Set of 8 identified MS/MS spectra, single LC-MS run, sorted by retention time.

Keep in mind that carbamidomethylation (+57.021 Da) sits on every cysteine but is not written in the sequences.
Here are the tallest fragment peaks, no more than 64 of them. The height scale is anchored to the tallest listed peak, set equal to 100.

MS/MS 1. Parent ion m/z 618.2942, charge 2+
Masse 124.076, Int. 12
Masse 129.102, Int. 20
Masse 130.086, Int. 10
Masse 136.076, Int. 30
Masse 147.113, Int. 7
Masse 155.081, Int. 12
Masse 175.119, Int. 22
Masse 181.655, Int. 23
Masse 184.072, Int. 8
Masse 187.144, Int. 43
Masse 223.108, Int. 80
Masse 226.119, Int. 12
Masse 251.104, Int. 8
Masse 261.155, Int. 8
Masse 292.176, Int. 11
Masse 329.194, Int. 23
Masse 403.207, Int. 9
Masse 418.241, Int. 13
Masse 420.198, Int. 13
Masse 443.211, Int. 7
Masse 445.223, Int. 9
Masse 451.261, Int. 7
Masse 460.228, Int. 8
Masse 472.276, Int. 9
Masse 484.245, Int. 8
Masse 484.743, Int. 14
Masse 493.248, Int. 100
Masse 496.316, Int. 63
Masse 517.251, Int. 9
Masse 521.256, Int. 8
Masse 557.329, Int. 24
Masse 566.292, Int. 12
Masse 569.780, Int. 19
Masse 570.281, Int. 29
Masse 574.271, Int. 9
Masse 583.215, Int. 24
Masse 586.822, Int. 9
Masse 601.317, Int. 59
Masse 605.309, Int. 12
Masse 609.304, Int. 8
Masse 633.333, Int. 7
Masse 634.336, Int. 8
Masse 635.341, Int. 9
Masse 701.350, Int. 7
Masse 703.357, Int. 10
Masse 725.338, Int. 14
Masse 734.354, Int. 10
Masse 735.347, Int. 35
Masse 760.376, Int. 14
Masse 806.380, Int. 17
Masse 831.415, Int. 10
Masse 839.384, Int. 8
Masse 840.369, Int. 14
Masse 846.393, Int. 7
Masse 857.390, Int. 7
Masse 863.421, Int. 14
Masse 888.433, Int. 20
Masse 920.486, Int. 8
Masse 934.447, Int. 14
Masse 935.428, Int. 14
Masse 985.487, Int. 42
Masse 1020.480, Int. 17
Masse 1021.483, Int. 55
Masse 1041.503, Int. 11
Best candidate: SYPGAGHSFANK
Match confidence: 99%
Precursor mass error: +0.6 ppm; Species: Mycobacterium tuberculosis; Residues whose order the peaks leave open: S1-Y2, S8-A10
Peak annotations: y1-18 (129.10) | y1-17 (130.09) | Y immonium (136.08) | y1 (147.11) | a2 (223.11) | int(PGA) (226.12) | b2 (251.10) | y2 (261.16) | int(PGAGH) (420.20) | y10-18(2+) (484.25) | y10(2+) (493.25) | y5 (566.29) | y6 (703.36) | y7 (760.38) | y8 (831.42) | y9 (888.43) | y10 (985.49)

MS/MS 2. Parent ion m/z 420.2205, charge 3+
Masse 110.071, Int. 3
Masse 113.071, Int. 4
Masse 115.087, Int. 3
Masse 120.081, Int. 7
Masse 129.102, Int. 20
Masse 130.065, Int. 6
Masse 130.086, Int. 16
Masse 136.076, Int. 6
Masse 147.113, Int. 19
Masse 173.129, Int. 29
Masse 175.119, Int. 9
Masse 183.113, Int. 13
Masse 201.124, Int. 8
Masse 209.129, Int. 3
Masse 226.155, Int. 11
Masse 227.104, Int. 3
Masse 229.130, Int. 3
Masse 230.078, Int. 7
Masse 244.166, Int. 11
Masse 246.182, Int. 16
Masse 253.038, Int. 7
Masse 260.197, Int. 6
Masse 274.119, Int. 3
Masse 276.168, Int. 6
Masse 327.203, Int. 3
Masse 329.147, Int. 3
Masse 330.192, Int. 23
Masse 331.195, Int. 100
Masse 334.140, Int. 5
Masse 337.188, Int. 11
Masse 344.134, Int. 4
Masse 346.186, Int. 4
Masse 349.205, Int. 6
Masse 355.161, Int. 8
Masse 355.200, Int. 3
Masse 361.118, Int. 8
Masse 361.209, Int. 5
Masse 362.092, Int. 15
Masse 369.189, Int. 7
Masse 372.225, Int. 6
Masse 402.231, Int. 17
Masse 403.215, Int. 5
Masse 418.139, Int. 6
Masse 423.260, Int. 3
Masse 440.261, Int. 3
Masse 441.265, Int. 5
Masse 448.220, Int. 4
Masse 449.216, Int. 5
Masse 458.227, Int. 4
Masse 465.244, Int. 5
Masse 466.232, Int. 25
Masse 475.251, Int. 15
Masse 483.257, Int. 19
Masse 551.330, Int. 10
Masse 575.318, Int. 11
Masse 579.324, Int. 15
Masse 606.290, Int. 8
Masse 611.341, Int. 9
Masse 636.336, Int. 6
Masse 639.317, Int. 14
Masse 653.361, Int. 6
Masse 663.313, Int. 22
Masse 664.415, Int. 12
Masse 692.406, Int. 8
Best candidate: KPEQLGMNDVK
Match confidence: 99%
Precursor mass error: +0.8 ppm; Species: Mycobacterium tuberculosis; Residues whose order the peaks leave open: K1-P2
Peak annotations: y1-18 (129.10) | y1-17 (130.09) | y1 (147.11) | b2-17 (209.13) | b2 (226.16) | y2 (246.18) | a3 (327.20) | int(NDV) (329.15) | b3-18 (337.19) | int(PEQ) (355.16) | b3 (355.20) | int(MND) (361.12) | y3 (361.21) | int(GMND) (418.14) | y4-17 (458.23) | b4-18 (465.24) | b4-17 (466.23) | y4 (475.25) | b4 (483.26) | y5 (606.29) | b6-17 (636.34) | b6 (653.36) | y6 (663.31)

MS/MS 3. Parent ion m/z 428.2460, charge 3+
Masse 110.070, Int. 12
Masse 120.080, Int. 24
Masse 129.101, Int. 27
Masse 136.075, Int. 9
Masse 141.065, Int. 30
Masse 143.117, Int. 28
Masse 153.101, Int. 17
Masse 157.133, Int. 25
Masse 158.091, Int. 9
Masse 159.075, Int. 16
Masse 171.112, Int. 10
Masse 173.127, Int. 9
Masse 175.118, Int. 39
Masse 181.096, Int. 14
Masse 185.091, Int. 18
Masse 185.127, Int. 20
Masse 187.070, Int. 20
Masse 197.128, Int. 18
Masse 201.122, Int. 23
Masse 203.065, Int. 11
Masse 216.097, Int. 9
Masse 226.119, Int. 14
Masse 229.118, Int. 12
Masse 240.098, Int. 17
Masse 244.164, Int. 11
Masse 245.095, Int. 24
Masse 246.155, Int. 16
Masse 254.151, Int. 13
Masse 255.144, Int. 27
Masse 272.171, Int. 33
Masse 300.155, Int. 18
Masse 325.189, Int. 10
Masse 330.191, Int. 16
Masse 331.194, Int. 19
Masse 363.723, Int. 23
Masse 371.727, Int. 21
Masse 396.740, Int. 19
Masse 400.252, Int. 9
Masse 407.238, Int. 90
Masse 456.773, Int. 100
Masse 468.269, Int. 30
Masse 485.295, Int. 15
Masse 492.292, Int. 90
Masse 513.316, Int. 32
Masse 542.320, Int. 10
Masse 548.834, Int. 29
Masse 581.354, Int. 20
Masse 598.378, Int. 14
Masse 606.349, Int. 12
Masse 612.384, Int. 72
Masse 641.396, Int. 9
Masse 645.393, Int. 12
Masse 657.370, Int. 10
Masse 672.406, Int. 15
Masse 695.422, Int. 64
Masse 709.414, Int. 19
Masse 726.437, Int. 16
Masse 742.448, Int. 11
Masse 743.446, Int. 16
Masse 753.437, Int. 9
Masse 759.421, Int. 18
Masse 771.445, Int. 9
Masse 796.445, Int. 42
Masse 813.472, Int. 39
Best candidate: ADLAVSGAIGRPR
Match confidence: 99%
Precursor mass error: +0.7 ppm; Species: Mycobacterium tuberculosis; Residues whose order the peaks leave open: G7-A8, G10-R11
Peak annotations: int(AV-28) (143.12) | int(LA-28) (157.13) | y1-17 (158.09) | a2 (159.08) | int(AV) (171.11) | y1 (175.12) | int(LA) (185.13) | b2 (187.07) | int(DL-28) (201.12) | int(SGA) (216.10) | int(DL) (229.12) | y2-17 (255.14) | y2 (272.17) | b3 (300.16) | y7(2+) (363.72) | y8(2+) (407.24) | y9(2+) (456.77) | y4-17 (468.27) | y4 (485.30) | y10(2+) (492.29) | y11(2+) (548.83) | y5-17 (581.35) | y5 (598.38) | y12(2+) (606.35) | y7-17 (709.41) | y7 (726.44) | y8-17 (796.45) | y8 (813.47)

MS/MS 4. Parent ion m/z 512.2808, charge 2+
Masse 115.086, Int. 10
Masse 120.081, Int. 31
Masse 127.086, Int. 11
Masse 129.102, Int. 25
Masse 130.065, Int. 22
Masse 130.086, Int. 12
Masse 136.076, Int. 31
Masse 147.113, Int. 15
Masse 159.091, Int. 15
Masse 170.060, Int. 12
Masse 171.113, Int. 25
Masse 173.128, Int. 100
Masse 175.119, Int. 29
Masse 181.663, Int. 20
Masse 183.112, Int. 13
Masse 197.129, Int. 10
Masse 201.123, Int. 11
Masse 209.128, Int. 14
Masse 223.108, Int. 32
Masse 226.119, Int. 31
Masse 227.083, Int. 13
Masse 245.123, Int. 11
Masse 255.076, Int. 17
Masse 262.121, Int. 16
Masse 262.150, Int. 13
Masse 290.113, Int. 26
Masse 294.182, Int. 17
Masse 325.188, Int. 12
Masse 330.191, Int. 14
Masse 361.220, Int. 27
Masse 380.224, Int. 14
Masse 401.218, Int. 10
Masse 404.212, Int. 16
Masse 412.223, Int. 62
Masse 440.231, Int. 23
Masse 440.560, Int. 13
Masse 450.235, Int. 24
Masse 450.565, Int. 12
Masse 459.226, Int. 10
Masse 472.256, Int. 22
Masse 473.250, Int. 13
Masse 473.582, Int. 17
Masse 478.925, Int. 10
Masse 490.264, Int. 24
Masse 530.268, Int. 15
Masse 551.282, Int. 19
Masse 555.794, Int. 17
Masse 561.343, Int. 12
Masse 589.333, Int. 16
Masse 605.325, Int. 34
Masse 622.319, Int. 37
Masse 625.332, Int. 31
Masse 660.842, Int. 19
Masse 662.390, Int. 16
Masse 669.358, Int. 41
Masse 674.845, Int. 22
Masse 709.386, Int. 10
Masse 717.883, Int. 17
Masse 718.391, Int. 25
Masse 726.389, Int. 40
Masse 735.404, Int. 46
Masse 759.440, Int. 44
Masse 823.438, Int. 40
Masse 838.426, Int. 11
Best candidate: SIPTIM(+15.99)AFK
Match confidence: 99%
Precursor mass error: -0.0 ppm; Species: Mycobacterium tuberculosis; Residues whose order the peaks leave open: S1-I2, I5-A7
Peak annotations: F immonium (120.08) | y1-18 (129.10) | y1-17 (130.09) | y1 (147.11) | a2 (173.13) | b2-18 (183.11) | b2 (201.12) | y2 (294.18) | y7-64(2+) (380.22) | y7(2+) (412.22) | int(PTIM(+15.99)) (459.23) | int(PTIM(+15.99)A) (530.27) | y5-64 (561.34) | y5 (625.33) | y6-64 (662.39) | y6 (726.39) | y7-64 (759.44) | y7 (823.44)

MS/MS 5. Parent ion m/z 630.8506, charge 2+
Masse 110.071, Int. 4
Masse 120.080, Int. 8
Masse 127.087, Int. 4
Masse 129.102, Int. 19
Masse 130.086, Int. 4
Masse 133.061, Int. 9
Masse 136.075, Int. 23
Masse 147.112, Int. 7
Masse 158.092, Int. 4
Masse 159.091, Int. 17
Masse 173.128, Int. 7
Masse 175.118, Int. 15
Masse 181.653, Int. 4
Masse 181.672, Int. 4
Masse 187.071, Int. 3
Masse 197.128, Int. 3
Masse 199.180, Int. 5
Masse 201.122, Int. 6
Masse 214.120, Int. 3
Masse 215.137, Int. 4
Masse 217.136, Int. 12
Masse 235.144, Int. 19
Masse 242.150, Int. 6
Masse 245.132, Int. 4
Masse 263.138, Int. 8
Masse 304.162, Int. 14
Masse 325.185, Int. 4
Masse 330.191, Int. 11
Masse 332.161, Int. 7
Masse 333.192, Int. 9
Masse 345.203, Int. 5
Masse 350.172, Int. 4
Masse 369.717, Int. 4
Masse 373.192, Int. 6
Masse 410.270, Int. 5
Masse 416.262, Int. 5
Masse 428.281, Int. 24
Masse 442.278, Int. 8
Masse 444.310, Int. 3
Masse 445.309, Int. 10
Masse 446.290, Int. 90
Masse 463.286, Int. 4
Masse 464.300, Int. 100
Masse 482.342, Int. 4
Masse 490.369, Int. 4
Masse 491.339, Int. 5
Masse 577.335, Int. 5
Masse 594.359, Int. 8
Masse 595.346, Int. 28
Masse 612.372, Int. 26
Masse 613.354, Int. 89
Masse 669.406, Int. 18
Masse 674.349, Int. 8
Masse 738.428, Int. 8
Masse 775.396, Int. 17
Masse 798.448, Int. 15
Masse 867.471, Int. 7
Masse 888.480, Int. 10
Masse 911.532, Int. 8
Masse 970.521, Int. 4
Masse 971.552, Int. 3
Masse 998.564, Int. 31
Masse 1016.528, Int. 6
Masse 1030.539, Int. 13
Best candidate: YVSLEGGLPAVR
Match confidence: 99%
Precursor mass error: -0.6 ppm; Species: Mycobacterium tuberculosis; Residues whose order the peaks leave open: Y1-V2, G6-L8, P9-V11
Peak annotations: Y immonium (136.08) | y1-17 (158.09) | y1 (175.12) | a2 (235.14) | b2-18 (245.13) | b2 (263.14) | int(GGLP) (325.19) | b3-18 (332.16) | b3 (350.17) | y4 (442.28) | y7 (669.41) | y8 (798.45) | y9 (911.53) | y10 (998.56)

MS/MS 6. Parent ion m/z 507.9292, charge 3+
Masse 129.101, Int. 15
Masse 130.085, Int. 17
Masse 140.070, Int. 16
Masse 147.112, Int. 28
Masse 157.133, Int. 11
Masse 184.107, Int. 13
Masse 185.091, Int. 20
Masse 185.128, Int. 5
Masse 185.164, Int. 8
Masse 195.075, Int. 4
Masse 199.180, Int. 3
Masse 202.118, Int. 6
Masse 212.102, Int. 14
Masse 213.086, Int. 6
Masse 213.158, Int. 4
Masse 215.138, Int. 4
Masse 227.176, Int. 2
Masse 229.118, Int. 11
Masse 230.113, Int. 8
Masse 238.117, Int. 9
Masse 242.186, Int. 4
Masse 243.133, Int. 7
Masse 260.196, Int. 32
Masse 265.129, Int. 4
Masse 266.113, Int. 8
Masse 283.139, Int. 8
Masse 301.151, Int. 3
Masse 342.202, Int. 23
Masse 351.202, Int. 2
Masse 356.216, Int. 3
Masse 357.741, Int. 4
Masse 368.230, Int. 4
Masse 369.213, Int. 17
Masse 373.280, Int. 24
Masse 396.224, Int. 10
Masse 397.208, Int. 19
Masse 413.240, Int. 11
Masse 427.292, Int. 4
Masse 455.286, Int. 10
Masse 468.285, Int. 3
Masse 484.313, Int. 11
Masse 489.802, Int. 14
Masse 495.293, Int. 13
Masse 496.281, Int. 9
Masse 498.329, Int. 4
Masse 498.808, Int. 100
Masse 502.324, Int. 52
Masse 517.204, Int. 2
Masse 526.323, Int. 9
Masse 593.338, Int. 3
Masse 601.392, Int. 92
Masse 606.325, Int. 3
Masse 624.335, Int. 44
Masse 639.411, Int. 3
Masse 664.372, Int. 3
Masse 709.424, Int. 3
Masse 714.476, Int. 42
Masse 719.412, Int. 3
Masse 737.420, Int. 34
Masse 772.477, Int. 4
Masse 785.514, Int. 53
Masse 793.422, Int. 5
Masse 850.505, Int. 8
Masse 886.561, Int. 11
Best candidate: LCDQLVEAGTFIR
Match confidence: 90%
Precursor mass error: +0.0 ppm; Species: Mycobacterium tuberculosis; Residues whose order the peaks leave open: L1-Q4, L5-V6, G9-R13
Peak annotations: y7(2+) (397.21) | b4 (517.20) | y5 (593.34) | y6 (664.37) | y7 (793.42)
Another precursor seems to contribute: QTALVELLK, charge 2, m/z 507.81; its peaks: y1 (147.11) | b2 (230.11) | y2 (260.20) | b3 (301.15) | y3 (373.28) | y4 (502.32) | y5 (601.39) | y6 (714.48) | y7 (785.51)

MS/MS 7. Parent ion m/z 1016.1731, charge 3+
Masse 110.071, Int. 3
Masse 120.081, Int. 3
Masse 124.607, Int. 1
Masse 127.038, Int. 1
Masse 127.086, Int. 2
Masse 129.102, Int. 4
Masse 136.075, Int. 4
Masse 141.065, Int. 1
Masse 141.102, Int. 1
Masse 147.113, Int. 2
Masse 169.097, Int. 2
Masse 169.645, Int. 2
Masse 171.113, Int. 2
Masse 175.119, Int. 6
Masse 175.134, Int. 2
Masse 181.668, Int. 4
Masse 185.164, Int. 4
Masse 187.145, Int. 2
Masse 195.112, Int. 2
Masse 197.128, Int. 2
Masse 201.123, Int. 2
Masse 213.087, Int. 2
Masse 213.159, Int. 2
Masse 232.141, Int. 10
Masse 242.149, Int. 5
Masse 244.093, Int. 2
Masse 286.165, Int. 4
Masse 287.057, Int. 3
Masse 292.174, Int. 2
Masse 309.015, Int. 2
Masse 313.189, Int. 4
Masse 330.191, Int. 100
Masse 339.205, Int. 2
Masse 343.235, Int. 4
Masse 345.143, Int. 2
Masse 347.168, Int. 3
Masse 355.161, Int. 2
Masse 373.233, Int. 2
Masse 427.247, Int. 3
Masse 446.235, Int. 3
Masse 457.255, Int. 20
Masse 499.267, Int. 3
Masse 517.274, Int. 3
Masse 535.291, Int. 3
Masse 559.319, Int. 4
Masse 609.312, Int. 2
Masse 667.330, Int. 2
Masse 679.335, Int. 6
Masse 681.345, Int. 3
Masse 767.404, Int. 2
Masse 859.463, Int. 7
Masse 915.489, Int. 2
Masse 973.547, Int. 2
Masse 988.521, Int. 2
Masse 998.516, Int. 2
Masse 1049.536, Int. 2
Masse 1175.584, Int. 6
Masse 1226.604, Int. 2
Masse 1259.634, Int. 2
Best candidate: VAAAVADSVVTIESVSDQEGMQGSGVIVDGR
Match confidence: 90%
Precursor mass error: +1.6 ppm; Species: Mycobacterium tuberculosis; Residues whose order the peaks leave open: V1-A2, V5-E19, G20-Q22, G23-V26
Peak annotations: b2 (171.11) | y1 (175.12) | y2 (232.14) | b3 (242.15) | b4 (313.19) | y3 (347.17) | y4 (446.24) | y5 (559.32) | y9 (859.46) | y12 (1175.58)

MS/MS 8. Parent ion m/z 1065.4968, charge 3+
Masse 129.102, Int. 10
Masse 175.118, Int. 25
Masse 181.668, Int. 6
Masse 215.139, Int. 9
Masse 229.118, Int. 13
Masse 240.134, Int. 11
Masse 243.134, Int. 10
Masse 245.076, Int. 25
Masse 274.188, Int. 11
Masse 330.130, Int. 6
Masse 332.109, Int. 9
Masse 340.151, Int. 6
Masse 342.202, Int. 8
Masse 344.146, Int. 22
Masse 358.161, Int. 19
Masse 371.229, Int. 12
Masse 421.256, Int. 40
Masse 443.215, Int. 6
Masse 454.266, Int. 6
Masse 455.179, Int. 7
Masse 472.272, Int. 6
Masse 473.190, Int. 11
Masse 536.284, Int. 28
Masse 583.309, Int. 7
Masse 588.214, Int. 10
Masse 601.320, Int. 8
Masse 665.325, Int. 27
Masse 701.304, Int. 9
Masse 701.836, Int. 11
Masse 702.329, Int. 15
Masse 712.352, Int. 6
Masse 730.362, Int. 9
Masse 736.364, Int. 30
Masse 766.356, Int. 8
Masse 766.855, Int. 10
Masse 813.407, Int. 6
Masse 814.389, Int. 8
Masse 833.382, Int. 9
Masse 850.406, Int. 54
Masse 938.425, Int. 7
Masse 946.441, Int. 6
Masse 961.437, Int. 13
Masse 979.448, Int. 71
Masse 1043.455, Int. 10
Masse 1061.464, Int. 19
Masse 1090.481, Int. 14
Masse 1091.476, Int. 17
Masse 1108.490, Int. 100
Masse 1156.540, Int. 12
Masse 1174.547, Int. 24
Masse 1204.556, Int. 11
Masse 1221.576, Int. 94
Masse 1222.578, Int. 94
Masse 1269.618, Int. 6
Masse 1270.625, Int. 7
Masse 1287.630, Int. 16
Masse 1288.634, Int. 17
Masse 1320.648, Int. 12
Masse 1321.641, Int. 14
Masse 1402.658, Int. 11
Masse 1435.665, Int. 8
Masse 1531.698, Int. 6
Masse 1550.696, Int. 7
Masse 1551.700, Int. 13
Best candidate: EKLTEETDDLLDEIDDVLEENAEDFVR
Match confidence: 99%
Precursor mass error: +0.4 ppm; Species: Mycobacterium tuberculosis; Residues whose order the peaks leave open: E1-L3, T7-D8
Peak annotations: y1 (175.12) | int(LT) (215.14) | int(DL) (229.12) | b2-18 (240.13) | int(EI) (243.13) | int(DE) (245.08) | y2 (274.19) | int(DDV) (330.13) | int(TDD) (332.11) | int(LDE-18) (340.15) | int(DLL) (342.20) | int(DDL) (344.15) | int(LDE) (358.16) | b3 (371.23) | y3 (421.26) | int(IDDV) (443.22) | b4-18 (454.27) | b4 (472.27) | int(DEID) (473.19) | y4 (536.28) | b5-18 (583.31) | b5 (601.32) | y5 (665.33) | b12(2+) (701.84) | b6-18 (712.35) | b6 (730.36) | y6 (736.36) | b13(2+) (766.36) | y13-18(2+) (766.86) | b7-18 (813.41) | b7-17 (814.39) | y7-17 (833.38) | y7 (850.41) | b8 (946.44) | y8-18 (961.44) | y8 (979.45) | b9-18 (1043.46) | b9 (1061.46) | y9-18 (1090.48) | y9-18 13C (1091.48) | y9 (1108.49) | b10-18 (1156.54) | b10 (1174.55) | y10-17 (1204.56) | y10 (1221.58) | y10 13C (1222.58) | b11-18 (1269.62) | b11-18 13C (1270.63) | b11 (1287.63) | b11 13C (1288.63) | y11 (1320.65) | y11 13C (1321.64) | b12 (1402.66) | y12 (1435.67) | b13 (1531.70) | y13 (1550.70)

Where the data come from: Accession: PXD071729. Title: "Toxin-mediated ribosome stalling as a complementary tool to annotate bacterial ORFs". The material is from Mycobacterium tuberculosis H37Rv. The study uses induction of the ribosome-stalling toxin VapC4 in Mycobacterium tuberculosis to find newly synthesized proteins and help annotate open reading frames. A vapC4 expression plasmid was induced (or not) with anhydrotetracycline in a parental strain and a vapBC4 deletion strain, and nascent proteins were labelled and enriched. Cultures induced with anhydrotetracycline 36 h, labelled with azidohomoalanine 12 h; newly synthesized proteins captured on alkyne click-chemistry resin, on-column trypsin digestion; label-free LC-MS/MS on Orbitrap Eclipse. Cleavage enzyme: trypsin. MS instrument: Orbitrap Eclipse.